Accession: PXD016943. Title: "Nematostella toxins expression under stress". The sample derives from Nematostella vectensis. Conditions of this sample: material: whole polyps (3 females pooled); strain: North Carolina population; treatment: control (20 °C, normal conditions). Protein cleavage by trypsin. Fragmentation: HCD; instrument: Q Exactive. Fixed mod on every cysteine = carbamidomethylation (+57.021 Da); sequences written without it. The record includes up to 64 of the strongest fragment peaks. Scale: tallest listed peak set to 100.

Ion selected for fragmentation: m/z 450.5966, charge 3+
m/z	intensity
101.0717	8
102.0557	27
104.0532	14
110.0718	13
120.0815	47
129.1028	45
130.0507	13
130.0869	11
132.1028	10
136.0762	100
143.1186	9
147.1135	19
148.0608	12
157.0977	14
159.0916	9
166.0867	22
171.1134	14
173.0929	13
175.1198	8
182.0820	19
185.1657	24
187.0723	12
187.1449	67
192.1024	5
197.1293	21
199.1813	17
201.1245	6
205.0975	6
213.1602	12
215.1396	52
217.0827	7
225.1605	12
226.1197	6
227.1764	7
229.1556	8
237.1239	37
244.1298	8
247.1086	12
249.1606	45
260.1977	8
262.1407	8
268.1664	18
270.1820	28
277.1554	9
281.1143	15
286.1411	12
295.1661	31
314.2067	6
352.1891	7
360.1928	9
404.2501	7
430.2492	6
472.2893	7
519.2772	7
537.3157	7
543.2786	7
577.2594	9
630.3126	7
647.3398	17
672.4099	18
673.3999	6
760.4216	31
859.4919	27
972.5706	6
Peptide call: LYTLVIQDKEK
Chance of being right: 0.99
Also possible: none in contention
Elemental formula: C62H104N14O19
Calculated monoisotopic mass: 1348.7602 Da
Precursor mass error: +5.7 ppm
Share of listed intensity explained: 36%
Backbone bonds with an ion: 8 of 10
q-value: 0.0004
Protein match: Large ribosomal subunit protein eL38 (NEMVEDRAFT_v1g226298, A7RKV4)
Organism: Nematostella vectensis
Measured neutral mass: 1348.768 Da
Residues the ladder does not order: L1-Y2, K9-E10
Annotated peaks:
ion	m/z
Q immonium	101.0717
E immonium	102.0557
y1-H2O	129.1028
y1-NH3	130.0869
Y immonium	136.0762
y1	147.1135
a2	249.1606
b2	277.1554
int(TLV)	314.2067
b3-H2O	360.1928
y3	404.2501
y7(2+)	430.2492
y4	519.2772
y9(2+)	537.3157
y5-NH3	630.3126
y5	647.3398
y6	760.4216
y7	859.4919
y8	972.5706